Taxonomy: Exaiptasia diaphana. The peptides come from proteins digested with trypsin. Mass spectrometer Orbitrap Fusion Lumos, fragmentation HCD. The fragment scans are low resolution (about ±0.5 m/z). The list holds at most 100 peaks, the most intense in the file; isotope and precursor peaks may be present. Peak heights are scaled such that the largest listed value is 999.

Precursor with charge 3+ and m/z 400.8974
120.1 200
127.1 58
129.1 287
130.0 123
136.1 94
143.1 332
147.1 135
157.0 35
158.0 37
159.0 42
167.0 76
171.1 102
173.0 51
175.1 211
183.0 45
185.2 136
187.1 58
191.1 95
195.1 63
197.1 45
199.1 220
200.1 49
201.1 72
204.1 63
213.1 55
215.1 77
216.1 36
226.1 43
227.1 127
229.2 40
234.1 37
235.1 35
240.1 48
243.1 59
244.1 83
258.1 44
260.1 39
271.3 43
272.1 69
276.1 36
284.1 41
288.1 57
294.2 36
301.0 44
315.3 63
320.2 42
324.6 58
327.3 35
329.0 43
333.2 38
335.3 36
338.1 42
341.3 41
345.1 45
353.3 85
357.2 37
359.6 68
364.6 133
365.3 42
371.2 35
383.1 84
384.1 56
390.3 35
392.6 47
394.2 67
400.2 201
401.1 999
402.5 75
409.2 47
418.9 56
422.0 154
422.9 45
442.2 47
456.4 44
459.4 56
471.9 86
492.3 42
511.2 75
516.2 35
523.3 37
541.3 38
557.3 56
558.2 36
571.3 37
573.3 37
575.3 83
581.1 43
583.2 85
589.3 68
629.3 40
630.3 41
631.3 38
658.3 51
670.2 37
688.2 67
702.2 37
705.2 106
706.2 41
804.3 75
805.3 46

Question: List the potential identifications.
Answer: AVILVGHGGYSK (confidence 0.99)

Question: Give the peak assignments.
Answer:
m/z 143.1: a2
m/z 129.1: y1-H2O
m/z 199.1: y3^2 or b4^2
m/z 147.1: y1
m/z 705.2: y7
m/z 171.1: b2
m/z 136.1: Imm-Y
m/z 353.3: y7^2
m/z 511.2: y5
m/z 459.4: y9^2
m/z 284.1: b3
m/z 706.2: y7 M+1
m/z 234.1: y2

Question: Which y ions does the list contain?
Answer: y1, y2, y5, y7 and y9.